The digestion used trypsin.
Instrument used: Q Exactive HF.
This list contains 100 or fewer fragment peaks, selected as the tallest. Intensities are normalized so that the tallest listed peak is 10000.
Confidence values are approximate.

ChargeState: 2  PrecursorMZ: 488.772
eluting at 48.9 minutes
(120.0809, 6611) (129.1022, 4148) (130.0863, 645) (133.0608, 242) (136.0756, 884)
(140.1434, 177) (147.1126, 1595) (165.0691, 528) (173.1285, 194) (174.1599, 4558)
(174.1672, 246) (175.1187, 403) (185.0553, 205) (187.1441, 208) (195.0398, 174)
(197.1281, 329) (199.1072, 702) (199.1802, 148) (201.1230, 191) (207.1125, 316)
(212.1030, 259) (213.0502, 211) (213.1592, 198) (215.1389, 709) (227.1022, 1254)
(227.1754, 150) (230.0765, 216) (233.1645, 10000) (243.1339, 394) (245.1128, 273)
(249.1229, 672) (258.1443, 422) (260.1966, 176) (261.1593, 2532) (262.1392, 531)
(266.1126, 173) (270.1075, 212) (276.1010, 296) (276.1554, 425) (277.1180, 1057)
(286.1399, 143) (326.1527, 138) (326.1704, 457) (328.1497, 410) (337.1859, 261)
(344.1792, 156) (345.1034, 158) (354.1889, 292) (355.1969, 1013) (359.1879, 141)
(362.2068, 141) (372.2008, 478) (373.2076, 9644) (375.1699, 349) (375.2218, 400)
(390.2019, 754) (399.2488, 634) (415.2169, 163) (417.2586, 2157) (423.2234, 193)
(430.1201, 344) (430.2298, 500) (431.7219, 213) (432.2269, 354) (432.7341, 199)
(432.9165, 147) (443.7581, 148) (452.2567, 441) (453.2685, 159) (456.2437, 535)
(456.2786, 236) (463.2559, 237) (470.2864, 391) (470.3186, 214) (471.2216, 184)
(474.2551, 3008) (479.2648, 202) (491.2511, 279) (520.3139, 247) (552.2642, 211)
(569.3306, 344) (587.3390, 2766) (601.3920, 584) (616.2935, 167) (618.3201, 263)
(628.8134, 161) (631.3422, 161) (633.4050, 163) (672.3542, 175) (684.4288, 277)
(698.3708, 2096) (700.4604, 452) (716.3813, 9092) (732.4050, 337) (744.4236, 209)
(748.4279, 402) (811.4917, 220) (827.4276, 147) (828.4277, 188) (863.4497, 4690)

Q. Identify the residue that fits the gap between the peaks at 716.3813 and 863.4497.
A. The match is phenylalanine (F): gap 147.0684, residue mass 147.0684.

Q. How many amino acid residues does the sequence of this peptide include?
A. It has 8 residues.

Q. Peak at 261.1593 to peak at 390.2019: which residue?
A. Between the peaks lies a gap of 129.0426, matching glutamate (E), for which the residue mass is 129.0426.

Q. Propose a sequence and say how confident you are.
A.
1. IFETIPEK - confident, 99%

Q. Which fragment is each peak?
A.
233.1645	a2
373.2076	y3
716.3813	y6
120.0809	Imm-F
863.4497	y7
129.1022	y1-18
587.3390	y5
261.1593	b2
698.3708	y6-18
147.1126	y1
227.1022	internal-PE
277.1180	internal-FE
355.1969	y3-18
390.2019	b3
215.1389	internal-TI
199.1072	internal-PE-28
249.1229	internal-FE-28
130.0863	y1-17
326.1704	internal-ETI-18
276.1554	y2
258.1443	y2-18
432.2269	y7^2
569.3306	y5-18
197.1281	internal-TI-18
491.2511	b4
463.2559	a4
187.1441	internal-TI-28
423.2234	y7-18^2
344.1792	internal-ETI
362.2068	a3

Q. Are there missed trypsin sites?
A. Count: 0.

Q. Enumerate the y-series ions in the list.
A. y1, y2, y3, y5, y6 and y7.